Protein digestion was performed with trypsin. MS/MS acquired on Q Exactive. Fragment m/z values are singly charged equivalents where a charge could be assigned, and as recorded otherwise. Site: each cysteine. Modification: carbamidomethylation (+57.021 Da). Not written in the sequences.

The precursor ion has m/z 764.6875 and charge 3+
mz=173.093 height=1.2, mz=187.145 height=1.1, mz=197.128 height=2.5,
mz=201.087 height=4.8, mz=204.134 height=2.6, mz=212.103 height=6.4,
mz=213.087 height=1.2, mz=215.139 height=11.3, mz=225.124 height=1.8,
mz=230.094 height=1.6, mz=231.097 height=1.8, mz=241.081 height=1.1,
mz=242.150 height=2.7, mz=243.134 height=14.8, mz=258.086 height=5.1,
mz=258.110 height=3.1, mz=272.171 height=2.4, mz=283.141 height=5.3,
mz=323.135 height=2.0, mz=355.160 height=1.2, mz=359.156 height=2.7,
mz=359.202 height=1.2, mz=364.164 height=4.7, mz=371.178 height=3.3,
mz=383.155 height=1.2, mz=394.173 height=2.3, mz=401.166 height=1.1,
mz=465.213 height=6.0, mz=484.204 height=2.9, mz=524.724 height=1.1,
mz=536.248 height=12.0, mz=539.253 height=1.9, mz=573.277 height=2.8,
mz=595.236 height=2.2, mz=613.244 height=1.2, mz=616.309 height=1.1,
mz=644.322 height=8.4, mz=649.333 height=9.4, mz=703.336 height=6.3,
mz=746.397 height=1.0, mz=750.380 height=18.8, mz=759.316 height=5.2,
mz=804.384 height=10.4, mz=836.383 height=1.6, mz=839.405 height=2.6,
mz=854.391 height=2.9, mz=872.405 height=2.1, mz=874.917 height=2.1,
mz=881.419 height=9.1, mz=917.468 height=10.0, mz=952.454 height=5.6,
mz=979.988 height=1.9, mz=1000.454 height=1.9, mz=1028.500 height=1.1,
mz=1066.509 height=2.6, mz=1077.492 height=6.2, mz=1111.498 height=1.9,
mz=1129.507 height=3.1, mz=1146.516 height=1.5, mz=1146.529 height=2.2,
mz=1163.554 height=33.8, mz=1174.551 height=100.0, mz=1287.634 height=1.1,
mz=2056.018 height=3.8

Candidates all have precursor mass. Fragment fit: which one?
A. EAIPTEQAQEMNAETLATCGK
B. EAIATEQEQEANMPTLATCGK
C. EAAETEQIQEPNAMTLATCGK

Answer: C (EAAETEQIQEPNAMTLATCGK). A count of matched b and y ions gives 7 for A, 11 for B and 16 for C.

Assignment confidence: confident
Explained peaks: 173.09: a2+, 201.09: b2+, 204.13: y2+, 283.14: internal-PNA, 355.16: internal-QEP, 359.16: internal-TEQ, 364.16: y3+, 383.16: b4-H2O+, 401.17: b4+, 465.21: y4+, 484.20: b5-H2O+, 536.25: y5+, 573.28: y11-H2O++, 613.24: b6-H2O+, 649.33: y6+, 750.38: y7+, 759.32: b7+, 854.39: b8-H2O+, 872.41: b8+, 881.42: y8+, 952.45: y9+, 1000.45: b9+, 1066.51: y10+, 1111.50: b10-H2O+, 1129.51: b10+, 1146.53: y11-NH3+, 1163.55: y11+